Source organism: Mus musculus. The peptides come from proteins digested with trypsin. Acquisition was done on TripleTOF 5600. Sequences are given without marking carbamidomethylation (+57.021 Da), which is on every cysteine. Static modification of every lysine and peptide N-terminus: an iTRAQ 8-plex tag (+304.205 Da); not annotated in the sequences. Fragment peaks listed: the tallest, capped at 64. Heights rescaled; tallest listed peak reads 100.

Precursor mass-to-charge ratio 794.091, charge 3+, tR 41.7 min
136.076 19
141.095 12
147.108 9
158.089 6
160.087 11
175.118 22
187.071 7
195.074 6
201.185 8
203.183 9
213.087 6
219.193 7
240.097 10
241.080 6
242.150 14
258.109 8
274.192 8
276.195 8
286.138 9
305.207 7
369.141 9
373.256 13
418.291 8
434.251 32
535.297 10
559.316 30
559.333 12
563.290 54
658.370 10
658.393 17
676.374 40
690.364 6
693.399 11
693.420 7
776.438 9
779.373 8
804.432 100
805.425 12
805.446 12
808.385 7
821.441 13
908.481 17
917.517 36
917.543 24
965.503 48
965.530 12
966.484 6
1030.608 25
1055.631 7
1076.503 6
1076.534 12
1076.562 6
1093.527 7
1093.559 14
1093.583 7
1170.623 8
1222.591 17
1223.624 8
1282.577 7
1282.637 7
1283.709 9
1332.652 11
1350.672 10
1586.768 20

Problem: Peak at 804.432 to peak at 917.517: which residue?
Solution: Gap of 113.085 observed, consistent with residue mass 113.084 for leucine or isoleucine (L/I).

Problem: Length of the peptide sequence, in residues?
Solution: A total of 18 residues.

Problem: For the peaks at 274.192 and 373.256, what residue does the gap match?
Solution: That is a gap of 99.064, so it matches valine (V) (residue mass 99.068).

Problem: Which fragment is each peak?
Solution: y(1) +R = 175.118, y(2) +V = 274.192, y(3) +V = 373.256, y(5) +GE = 559.316, y(6) +V = 658.393, y(7) +Y = 821.441, y(8) +S = 908.481, y(9) +G = 965.503, y(10) +Q = 1093.559, y(11) +E = 1222.591, y(12) +Q = 1350.672, b(1) +E = 434.251, b(2) +E = 563.290, b(3) +L = 676.374, b(4) +Q = 804.432, b(5) +L = 917.517, b(6) +L = 1030.608, y(1)-NH3 = 158.089, y(10)-NH3 = 1076.534, y(12)-H2O = 1332.652, b(3)-H2O = 658.370, a(2) = 535.297, a(4) = 776.438, GE internal = 187.071, QE-H2O internal = 240.097, LQ internal = 242.150, QE internal = 258.109, VGE internal = 286.138, Imm-Y = 136.076

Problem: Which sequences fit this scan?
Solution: EELQLLQEQGSYVGEVVR - 99%

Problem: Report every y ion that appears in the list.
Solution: y1, y2, y3, y5, y6, y7, y8, y9, y10, y11 and y12.

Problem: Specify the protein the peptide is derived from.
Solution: 26S proteasome regulatory subunit 8 (Psmc5, P62196), residues 61 to 78.

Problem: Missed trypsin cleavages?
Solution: No missed cleavages.

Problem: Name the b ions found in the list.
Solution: b1, b2, b3, b4, b5 and b6.